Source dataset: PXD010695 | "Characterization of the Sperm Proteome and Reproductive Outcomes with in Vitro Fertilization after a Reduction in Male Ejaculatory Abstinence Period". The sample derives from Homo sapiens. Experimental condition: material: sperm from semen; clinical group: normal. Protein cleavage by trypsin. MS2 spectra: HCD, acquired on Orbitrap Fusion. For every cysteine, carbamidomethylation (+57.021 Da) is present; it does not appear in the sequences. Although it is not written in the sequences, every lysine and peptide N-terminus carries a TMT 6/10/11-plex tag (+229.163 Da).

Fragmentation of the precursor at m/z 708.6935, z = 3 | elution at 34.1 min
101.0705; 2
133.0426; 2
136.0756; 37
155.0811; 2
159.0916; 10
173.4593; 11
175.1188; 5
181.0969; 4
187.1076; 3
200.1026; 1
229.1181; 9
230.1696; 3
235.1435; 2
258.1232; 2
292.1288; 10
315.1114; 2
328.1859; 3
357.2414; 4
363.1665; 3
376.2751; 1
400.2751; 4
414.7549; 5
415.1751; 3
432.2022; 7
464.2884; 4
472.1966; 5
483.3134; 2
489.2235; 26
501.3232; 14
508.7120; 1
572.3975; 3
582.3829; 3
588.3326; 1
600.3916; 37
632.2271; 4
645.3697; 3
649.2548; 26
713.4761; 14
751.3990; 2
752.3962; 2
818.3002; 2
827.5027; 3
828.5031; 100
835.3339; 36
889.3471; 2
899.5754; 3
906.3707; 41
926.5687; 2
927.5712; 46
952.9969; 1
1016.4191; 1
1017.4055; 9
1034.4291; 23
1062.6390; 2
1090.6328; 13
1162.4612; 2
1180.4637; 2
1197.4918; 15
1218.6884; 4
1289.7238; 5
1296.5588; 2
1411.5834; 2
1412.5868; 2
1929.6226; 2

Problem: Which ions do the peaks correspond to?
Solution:
m/z 101.0705: immonium Q
m/z 133.0426: immonium C(cam)
m/z 136.0756: immonium Y
m/z 155.0811: int. GP
m/z 159.0916: immonium W
m/z 175.1188: y1+
m/z 200.1026: int. QA
m/z 229.1181: int. ID
m/z 230.1696: cleaved tag
m/z 258.1232: int. AW
m/z 292.1288: int. YQ
m/z 315.1114: int. CGP
m/z 328.1859: int. VID
m/z 363.1665: int. YQA
m/z 400.2751: b2+
m/z 415.1751: y3-NH3+
m/z 432.2022: y3+
m/z 472.1966: y4-NH3+
m/z 483.3134: b3-H2O+
m/z 489.2235: y4+
m/z 501.3232: b3+
m/z 572.3975: a4+
m/z 582.3829: b4-H2O+
m/z 600.3916: b4+
m/z 632.2271: y5-NH3+
m/z 649.2548: y5+
m/z 713.4761: b5+
m/z 818.3002: y6-NH3+
m/z 828.5031: b6+
m/z 835.3339: y6+
m/z 889.3471: y7-NH3+
m/z 899.5754: a7+
m/z 906.3707: y7+
m/z 927.5712: b7+
m/z 1017.4055: y8-NH3+
m/z 1034.4291: y8+
m/z 1062.6390: a8+
m/z 1090.6328: b8+
m/z 1180.4637: y9-NH3+
m/z 1197.4918: y9+
m/z 1218.6884: b9+
m/z 1289.7238: b10+
m/z 1296.5588: y10+
m/z 1411.5834: y11+
m/z 1412.5868: y11+ M+1

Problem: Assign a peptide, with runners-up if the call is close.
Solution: GLTVIDVYQAWCGPCR (0.99)